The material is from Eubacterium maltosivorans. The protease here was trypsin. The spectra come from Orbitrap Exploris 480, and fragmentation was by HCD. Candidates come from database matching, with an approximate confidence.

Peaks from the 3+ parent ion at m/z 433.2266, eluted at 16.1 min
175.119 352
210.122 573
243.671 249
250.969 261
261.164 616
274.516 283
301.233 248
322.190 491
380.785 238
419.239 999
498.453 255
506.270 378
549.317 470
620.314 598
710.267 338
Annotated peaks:
y1 175.119
y3 419.239
y3^2 210.122
y4 506.270
y5 620.314
b3 322.190
b5 549.317
Likeliest peptide: AIHNIENSPFR
Confidence: 99%
Modifications: none; Calculated mass: 1296.6575 Da; Bond coverage: 6 of 10; Source protein: Amidophosphoribosyltransferase (CPZ25_004820, A0A2A5TA39); Location: 46-56; Organism: Eubacterium maltosivorans; Observed mass: 1296.658 Da; Order not shown by the fragments: A1-H3, N4-I5, P9-F10